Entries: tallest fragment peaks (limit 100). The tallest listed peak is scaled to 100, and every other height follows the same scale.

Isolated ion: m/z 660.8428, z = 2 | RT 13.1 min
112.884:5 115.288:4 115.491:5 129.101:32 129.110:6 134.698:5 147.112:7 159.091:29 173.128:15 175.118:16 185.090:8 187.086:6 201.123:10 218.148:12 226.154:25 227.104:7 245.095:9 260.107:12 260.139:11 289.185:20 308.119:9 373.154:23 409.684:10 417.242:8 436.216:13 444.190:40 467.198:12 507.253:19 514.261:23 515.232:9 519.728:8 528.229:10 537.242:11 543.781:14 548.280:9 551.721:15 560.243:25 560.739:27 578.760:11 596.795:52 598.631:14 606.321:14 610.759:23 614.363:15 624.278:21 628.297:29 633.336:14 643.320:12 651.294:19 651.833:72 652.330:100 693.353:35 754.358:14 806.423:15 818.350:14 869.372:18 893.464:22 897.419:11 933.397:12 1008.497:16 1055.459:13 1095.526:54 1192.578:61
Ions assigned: y1 = 175.12 | y4 = 436.22 | y5 = 507.25 | y6 = 606.32 | y7 = 693.35 | y8 = 806.42 | y9 = 893.46 | y10 = 1008.50 | y11 = 1095.53 | y12 = 1192.58 | y12^2+ = 596.80 | b2 = 226.15 | p-18^2+ = 651.83 | p-17^2+ = 652.33 | internal-SL-28 = 173.13 | internal-PS = 185.09 | internal-SL = 201.12
Proposed peptide: KPSDSLSVASSSR
Reliability: near certain
Modifications: none
Chemical formula: C53H93N17O22
Monoisotopic mass: 1319.6681 Da
Intensity explained: 45%
Bond coverage: 10 of 12
Protein: Protein FAM83B (FAM83B, Q5T0W9)
Location: 418-430
Neutral mass: 1319.671 Da
Order not shown by the fragments: none

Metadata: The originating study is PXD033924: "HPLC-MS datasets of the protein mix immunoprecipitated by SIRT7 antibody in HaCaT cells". Sample species: Homo sapiens. Conditions of this sample: strain: HaCaT; material: keratinocyte cell lysate; medium: DMEM with 10% fetal bovine serum. The peptides come from proteins digested with trypsin. MS2 spectra: HCD, acquired on Orbitrap Fusion.